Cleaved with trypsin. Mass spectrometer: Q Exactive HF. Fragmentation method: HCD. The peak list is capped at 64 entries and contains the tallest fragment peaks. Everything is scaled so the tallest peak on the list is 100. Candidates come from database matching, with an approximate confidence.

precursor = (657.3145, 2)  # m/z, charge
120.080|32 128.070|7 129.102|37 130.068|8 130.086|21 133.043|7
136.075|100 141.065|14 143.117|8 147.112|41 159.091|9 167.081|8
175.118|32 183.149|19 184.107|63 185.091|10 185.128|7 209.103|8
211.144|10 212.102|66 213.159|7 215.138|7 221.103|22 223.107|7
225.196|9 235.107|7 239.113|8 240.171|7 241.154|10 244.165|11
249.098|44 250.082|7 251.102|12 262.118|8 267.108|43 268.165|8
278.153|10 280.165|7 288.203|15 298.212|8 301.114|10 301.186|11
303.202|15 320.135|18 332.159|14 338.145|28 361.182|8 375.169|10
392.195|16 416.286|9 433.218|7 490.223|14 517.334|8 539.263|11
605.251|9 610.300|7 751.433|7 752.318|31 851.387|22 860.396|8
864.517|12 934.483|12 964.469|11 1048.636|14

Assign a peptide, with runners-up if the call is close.
[Delta:H(2)C(2)]-NALESYAFNMK (85%)

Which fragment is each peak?
y1+ at 147.112; y2+ at 278.153; y3+ at 392.195; y4+ at 539.263; y5+ at 610.300; y7+ at 860.396; b1+ at 141.065; b2+ at 212.102; y1-H2O+ at 129.102; y1-NH3+ at 130.086; y3-NH3+ at 375.169; a2+ at 184.107; Imm-F at 120.080; Imm-Y at 136.075

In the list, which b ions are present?
b1 and b2.

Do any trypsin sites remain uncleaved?
No, none.

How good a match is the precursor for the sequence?
Calculated m/z: 657.3134; error: +1.7 ppm.

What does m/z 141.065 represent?
Peak at m/z 141.065, assigned b1+: the first residue (N), charge 1+.